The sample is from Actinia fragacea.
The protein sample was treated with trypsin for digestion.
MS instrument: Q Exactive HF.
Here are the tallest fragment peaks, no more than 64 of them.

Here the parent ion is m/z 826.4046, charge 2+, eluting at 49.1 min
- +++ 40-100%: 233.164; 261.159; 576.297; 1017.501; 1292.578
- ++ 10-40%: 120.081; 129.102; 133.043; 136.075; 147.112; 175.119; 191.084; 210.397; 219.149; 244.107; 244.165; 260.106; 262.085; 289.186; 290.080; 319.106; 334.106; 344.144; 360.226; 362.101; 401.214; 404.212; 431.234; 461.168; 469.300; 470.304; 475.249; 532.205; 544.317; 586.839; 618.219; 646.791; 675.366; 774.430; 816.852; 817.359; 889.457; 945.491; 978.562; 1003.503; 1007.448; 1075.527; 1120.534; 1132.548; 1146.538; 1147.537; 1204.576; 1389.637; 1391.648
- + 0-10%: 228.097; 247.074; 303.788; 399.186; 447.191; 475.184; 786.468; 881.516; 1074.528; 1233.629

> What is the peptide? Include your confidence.
* LFVC(cam)ENDVVTADAAK, firm

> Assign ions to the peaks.
- F immonium, 120.081
- y1-H2O, 129.102
- C(cam) immonium, 133.043
- y1, 147.112
- a2, 233.164
- int. VC(cam), 260.106
- b2, 261.159
- int. C(cam)E-CO, 262.085
- y3, 289.186
- int. C(cam)E, 290.080
- b3, 360.226
- y4, 404.212
- y5, 475.249
- y6, 576.297
- y12++, 646.791
- y7, 675.366
- y8, 774.430
- y9, 889.457
- y10, 1003.503
- y11, 1132.548
- y12, 1292.578
- y13, 1391.648
Probably mixed in: SMDLEEC(cam)QIIQQR/2 at m/z 825.38, with y1 175.119, b3 334.106, y3 431.234, b4 447.191, y4 544.317, y7 945.491, y8 1074.528